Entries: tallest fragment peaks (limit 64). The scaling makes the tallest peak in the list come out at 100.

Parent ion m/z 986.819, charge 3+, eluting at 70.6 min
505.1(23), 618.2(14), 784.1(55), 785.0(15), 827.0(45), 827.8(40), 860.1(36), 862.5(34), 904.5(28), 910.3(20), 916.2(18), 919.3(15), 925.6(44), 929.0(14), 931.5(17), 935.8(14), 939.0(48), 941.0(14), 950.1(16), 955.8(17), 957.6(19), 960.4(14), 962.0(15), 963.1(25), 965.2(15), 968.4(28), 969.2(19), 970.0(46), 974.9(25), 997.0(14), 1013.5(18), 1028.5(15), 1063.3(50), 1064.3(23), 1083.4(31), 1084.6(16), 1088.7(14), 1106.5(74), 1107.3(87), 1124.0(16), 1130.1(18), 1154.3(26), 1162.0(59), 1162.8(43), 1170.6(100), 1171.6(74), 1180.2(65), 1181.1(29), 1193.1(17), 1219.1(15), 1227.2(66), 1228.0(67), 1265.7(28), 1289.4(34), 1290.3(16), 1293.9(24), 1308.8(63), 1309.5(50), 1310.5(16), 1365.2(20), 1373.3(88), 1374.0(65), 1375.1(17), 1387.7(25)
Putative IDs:
  IVEYLQSYDEITAM[+15.9949]TGDGVNDAPALKK via the M+1 peak - 0.70
Observed mass: 2957.435 Da (M+1 peak)
Ions assigned: {"1170.6": "y22(2+)", "1373.3": "y25(2+)", "1106.5": "y21(2+)", "1227.2": "y23(2+)", "1308.8": "y24(2+)", "1063.3": "y20(2+)", "505.1": "b4", "955.8": "y9", "618.2": "b5"}

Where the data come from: Proteolysis was carried out with trypsin. For these spectra the fragmentation method was CID. Low-resolution MS/MS; allow 0.5 m/z on fragment masses.